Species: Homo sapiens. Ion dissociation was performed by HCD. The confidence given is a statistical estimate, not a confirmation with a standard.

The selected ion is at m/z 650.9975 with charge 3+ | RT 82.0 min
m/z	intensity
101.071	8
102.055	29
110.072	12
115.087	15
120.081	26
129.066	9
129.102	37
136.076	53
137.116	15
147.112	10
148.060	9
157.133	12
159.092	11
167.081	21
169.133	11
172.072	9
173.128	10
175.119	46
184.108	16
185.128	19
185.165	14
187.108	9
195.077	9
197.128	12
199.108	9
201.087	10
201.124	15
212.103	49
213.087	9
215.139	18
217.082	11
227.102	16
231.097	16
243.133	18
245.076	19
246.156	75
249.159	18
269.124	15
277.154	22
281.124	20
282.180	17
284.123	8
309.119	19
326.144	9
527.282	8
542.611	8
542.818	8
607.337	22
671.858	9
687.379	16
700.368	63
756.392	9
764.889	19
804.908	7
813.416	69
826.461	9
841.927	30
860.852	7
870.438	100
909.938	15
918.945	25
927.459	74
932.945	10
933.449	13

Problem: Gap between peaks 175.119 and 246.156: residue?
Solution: The gap is 71.037, which matches alanine (A), residue mass 71.037.

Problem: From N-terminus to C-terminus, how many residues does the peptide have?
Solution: The peptide has 19 residues.

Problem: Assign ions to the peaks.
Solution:
mz,ion
101.071,Imm-Q
102.055,Imm-E
129.066,internal GA
157.133,internal AL-CO
172.072,internal NG
175.119,y1
184.108,a2
185.128,internal AL
195.077,b2-NH3
199.108,internal PE-CO
201.087,internal AE
212.103,b2
227.102,internal PE
246.156,y2
269.124,b3
284.123,internal GPE
309.119,b4-NH3
326.144,b4
542.818,y10++
607.337,y11++
671.858,y12++
687.379,y7
700.368,y13++
764.889,y14++
804.908,y15-NH3++
813.416,y15++
826.461,y8-NH3
841.927,y16++
870.438,y17++
918.945,y18-NH3++
927.459,y18++

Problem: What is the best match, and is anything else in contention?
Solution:
#1 PNGGPEGEEQIRGALAEAR, probability 99%

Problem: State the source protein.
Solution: Vinculin (VCL, P18206), residues 398 to 416.

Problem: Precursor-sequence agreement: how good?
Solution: The m/z should be 650.9924 in theory, so the error is +7.8 ppm.